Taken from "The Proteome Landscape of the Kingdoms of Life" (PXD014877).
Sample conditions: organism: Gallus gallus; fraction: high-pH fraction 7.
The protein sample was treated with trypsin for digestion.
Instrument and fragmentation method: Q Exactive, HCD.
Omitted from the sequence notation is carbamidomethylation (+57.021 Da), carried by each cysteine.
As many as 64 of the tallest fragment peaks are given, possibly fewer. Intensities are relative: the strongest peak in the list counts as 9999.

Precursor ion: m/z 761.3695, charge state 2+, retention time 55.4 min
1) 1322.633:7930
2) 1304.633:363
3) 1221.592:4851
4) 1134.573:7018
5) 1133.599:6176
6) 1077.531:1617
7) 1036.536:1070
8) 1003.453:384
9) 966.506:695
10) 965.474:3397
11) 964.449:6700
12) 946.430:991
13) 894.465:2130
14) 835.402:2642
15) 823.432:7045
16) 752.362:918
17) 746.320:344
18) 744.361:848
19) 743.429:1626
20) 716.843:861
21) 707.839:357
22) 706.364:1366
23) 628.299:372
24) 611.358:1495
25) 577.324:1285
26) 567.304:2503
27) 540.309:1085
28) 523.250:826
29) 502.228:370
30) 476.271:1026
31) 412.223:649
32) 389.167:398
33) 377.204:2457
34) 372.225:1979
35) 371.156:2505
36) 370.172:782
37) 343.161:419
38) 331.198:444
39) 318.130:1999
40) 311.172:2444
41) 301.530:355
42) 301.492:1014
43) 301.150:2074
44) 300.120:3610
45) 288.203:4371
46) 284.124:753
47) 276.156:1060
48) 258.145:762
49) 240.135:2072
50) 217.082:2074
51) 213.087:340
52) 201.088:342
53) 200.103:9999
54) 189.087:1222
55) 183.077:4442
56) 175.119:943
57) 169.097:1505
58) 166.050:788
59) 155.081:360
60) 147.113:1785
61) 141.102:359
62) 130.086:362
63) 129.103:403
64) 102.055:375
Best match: AQTSGIEEETVTEK
Match probability: 0.99
Precursor mass error: +2.5 ppm
Matched intensity: 48%
Bonds covered: 11 of 13
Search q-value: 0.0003
Protein: MLLT10 histone lysine methyltransferase DOT1L cofactor (MLLT10, A0A8V0XNN6)
Residues: 468-481
Species: Gallus gallus
Identified fragments: immonium E 102.055; y1-H2O 129.103; y1-NH3 130.086; y1 147.113; b2-NH3 183.077; internal TS 189.087; b2 200.103; y2-H2O 258.145; y2 276.156; b3-NH3 284.124; b3 301.150; b4-H2O 370.172; b4-NH3 371.156; y3 377.204; y4 476.271; y5 577.324; y6 706.364; y13-H2O++ 716.843; parent-H2O++ 752.362; y7 835.402; y8-H2O 946.430; y8 964.449; y9 1077.531; y11 1221.592; y12-H2O 1304.633; y12 1322.633